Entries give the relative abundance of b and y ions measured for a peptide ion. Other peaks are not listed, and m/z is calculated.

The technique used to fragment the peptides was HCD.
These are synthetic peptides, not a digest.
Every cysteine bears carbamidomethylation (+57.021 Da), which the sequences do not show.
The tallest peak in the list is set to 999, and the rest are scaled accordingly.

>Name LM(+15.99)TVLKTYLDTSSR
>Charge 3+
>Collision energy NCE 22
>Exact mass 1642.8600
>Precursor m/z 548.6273
idx	mz	Relative intensity	annotation
1	225.619	5	y4(2+)
2	261.127	242	b2
3	283.132	19	y5(2+)
4	339.674	9	y6(2+)
5	349.183	42	y3
6	362.174	41	b3
7	402.238	10	b7(2+)
8	421.206	10	y7(2+)
9	450.231	93	y4
10	461.243	32	b4
11	471.730	23	y8(2+)
12	483.770	35	b8(2+)
13	535.777	54	y9(2+)
14	540.312	37	b9(2+)
15	565.258	252	y5
16	574.327	32	b5
17	592.320	155	y10(2+)
18	597.826	35	b10(2+)
19	641.854	116	y11(2+)
20	678.342	120	y6
21	692.378	999	y12(2+)
22	765.895	145	y13(2+)
23	803.470	29	b7
24	841.405	37	y7
25	942.453	42	y8
26	966.533	39	b8

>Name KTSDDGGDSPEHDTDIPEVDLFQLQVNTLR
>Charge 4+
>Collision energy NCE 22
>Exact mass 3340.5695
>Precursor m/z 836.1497
idx	mz	Relative intensity	annotation
1	175.119	204	y1
2	288.203	163	y2
3	365.714	83	y6(2+)
4	389.251	190	y3
5	422.256	168	y7(2+)
6	432.209	14	b4
7	486.285	213	y8(2+)
8	503.294	650	y4
9	547.236	21	b5
10	559.819	250	y9(2+)
11	589.915	18	b17(3+)
12	602.362	628	y5
13	613.750	10	b12(2+)
14	616.362	57	y10(2+)
15	632.929	14	b18(3+)
16	665.952	85	b19(3+)
17	671.263	13	b13(2+)
18	673.875	19	y11(2+)
19	704.294	211	b20(3+)
20	721.787	8	b14(2+)
21	723.409	15	y12(2+)
22	730.421	899	y6
23	741.989	312	b21(3+)
24	776.306	38	b8
25	779.300	67	b15(2+)
26	791.012	332	b22(3+)
27	833.698	183	b23(3+)
28	835.842	999	b16(2+)
29	836.457	810	y14(2+)
30	843.505	635	y7
31	871.393	268	b24(3+)
32	884.369	16	b17(2+)
33	914.079	84	b25(3+)
34	947.102	123	b26(3+)
35	948.890	208	b18(2+)
36	971.563	380	y8
37	985.116	15	b27(3+)
38	998.424	166	b19(2+)
39	1018.799	45	b28(3+)
40	1055.938	669	b20(2+)
41	1112.480	584	b21(2+)
42	1118.632	169	y9
43	1186.014	193	b22(2+)
44	1231.716	12	y10
45	1250.043	228	b23(2+)
46	1306.585	46	b24(2+)
47	1346.743	18	y11
48	1370.615	23	b25(2+)
49	1670.678	12	b16

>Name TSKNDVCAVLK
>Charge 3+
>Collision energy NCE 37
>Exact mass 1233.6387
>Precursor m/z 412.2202
idx	mz	Relative intensity	annotation
1	147.113	936	y1
2	189.087	117	b2
3	260.197	999	y2
4	273.630	180	b5(2+)
5	317.182	76	b3
6	359.265	287	y3
7	430.302	383	y4
8	431.225	154	b4
9	546.252	682	b5
10	590.333	466	y5
11	645.320	51	b6
12	689.401	59	y6
13	804.428	49	y7
14	918.471	77	y8

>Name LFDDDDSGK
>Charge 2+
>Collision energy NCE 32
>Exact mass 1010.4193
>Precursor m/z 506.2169
idx	mz	Relative intensity	annotation
1	147.113	39	y1
2	204.134	90	y2
3	261.160	96	b2
4	291.166	237	y3
5	376.187	13	b3
6	406.193	109	y4
7	449.675	19	y8(2+)
8	521.220	117	y5
9	636.247	195	y6
10	751.274	999	y7
11	898.342	524	y8

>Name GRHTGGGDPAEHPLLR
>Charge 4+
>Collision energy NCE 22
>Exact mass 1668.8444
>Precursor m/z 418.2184
idx	mz	Relative intensity	annotation
1	175.119	34	y1
2	176.098	21	b3(2+)
3	214.130	18	b2
4	226.622	68	b4(2+)
5	249.674	183	y4(2+)
6	255.133	62	b5(2+)
7	283.643	25	b6(2+)
8	311.515	110	y8(3+)
9	312.154	29	b7(2+)
10	318.203	120	y5(2+)
11	351.189	128	b3
12	369.668	789	b8(2+)
13	391.511	349	b12(3+)
14	401.287	35	y3
15	440.562	92	y13(3+)
16	452.236	31	b4
17	453.712	82	b10(2+)
18	466.769	999	y8(2+)
19	486.248	33	y14(3+)
20	498.340	511	y4
21	518.234	217	b11(2+)
22	552.793	34	y10(2+)
23	581.304	124	y11(2+)
24	586.763	75	b12(2+)
25	609.815	152	y12(2+)
26	635.399	52	y5
27	738.328	64	b8
28	764.441	23	y6

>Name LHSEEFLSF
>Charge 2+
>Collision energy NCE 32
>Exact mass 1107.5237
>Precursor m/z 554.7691
idx	mz	Relative intensity	annotation
1	166.086	999	y1
2	251.150	275	b2
3	253.118	947	y2
4	338.182	90	b3
5	372.172	16	b6(2+)
6	467.225	67	b4
7	472.230	27	b8(2+)
8	596.267	349	b5
9	743.336	871	b6
10	856.420	276	b7
11	943.452	87	b8

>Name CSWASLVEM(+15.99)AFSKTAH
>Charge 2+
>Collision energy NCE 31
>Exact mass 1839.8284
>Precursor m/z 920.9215
idx	mz	Relative intensity	annotation
1	156.077	999	y1
2	227.114	189	y2
3	248.070	350	b2
4	328.162	211	y3
5	434.149	585	b3
6	456.257	136	y4
7	505.186	278	b4
8	543.289	320	y5
9	592.218	79	b5
10	668.832	50	y12(2+)
11	690.357	260	y6
12	704.350	73	y13(2+)
13	705.302	48	b6
14	761.394	293	y7
15	797.390	159	y14(2+)
16	804.371	77	b7
17	908.429	154	y8
18	1037.472	455	y9
19	1136.541	403	y10
20	1249.625	222	y11
21	1336.657	325	y12
22	1407.694	215	y13

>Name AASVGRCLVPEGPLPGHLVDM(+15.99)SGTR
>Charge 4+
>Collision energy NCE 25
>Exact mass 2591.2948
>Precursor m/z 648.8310
idx	mz	Relative intensity	annotation
1	143.081	37	b2
2	175.119	17	y1
3	230.114	17	b3
4	351.671	30	b7(2+)
5	408.213	151	b8(2+)
6	457.747	113	b9(2+)
7	465.906	21	y13(3+)
8	506.274	11	b10(2+)
9	516.251	16	y9(2+)
10	560.279	862	y16(3+)
11	567.255	20	y5
12	593.288	140	y11(2+)
13	593.302	140	y17(3+)
14	637.680	16	b19(3+)
15	649.830	824	y12(2+)
16	698.356	102	y13(2+)
17	702.335	32	b7
18	726.867	193	y14(2+)
19	736.374	14	y20(3+)
20	755.381	66	y21(3+)
21	781.351	27	y7
22	788.403	35	y22(3+)
23	791.388	53	y15(2+)
24	815.419	205	b8
25	817.414	83	y23(3+)
26	839.914	999	y16(2+)
27	889.449	29	y17(2+)
28	894.435	24	y8
29	914.488	387	b9
30	1185.568	27	y11

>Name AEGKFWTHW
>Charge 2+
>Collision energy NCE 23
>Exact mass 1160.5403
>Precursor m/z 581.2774
idx	mz	Relative intensity	annotation
1	201.087	239	b2
2	205.097	567	y1
3	258.108	43	b3
4	342.156	181	y2
5	386.203	115	b4
6	443.204	102	y3
7	452.727	104	y6(2+)
8	479.233	555	b8(2+)
9	481.238	999	y7(2+)
10	533.272	125	b5
11	545.759	197	y8(2+)
12	629.283	234	y4
13	719.351	82	b6
14	776.352	568	y5
15	820.399	278	b7
16	961.468	394	y7

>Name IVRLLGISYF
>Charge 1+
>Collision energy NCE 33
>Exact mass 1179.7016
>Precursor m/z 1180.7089
idx	mz	Relative intensity	annotation
1	166.086	35	y1
2	213.160	492	b2
3	329.150	150	y2
4	369.261	999	b3
5	416.182	85	y3
6	482.345	308	b4
7	529.266	34	y4
8	595.429	284	b5
9	652.450	269	b6
10	699.371	67	y6
11	765.535	246	b7
12	812.455	39	y7
13	852.567	289	b8
14	968.556	170	y8
15	1015.630	384	b9
16	1067.625	80	y9